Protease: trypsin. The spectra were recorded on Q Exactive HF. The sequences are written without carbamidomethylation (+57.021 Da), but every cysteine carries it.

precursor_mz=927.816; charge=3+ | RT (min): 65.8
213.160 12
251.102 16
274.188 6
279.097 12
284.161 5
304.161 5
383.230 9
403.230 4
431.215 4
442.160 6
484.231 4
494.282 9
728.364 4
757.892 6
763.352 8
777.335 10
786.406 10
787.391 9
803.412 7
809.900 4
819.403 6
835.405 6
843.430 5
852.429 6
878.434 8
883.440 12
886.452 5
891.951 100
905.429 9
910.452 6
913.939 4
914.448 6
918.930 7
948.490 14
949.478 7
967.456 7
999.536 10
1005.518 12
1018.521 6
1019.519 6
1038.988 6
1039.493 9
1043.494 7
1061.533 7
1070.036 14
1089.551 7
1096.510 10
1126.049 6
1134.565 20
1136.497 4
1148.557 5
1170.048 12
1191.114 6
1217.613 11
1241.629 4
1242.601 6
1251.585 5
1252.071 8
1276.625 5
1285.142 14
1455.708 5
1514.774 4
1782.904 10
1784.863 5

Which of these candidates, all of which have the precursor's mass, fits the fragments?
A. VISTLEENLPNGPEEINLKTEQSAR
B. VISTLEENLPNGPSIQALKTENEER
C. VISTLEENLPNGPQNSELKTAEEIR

Answer: B

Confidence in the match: 0.99
Fragment ions:
213.160,b2
304.161,y2
383.230,b4-H2O
431.215,STLE internal
757.892,y13 2+
777.335,y6
786.406,y14 2+
843.430,y15 2+
883.440,y16-NH3 2+
886.452,b8
891.951,y16 2+
905.429,y7
948.490,y17 2+
999.536,b9
1005.518,y18 2+
1018.521,y8
1019.519,y8 M+1
1061.533,y19-NH3 2+
1070.036,y19 2+
1089.551,y9
1126.049,y20-NH3 2+
1134.565,y20 2+
1191.114,y21 2+
1217.613,y10
1241.629,y22 2+
1276.625,y23-NH3 2+
1285.142,y23 2+
1514.774,y13
1782.904,y16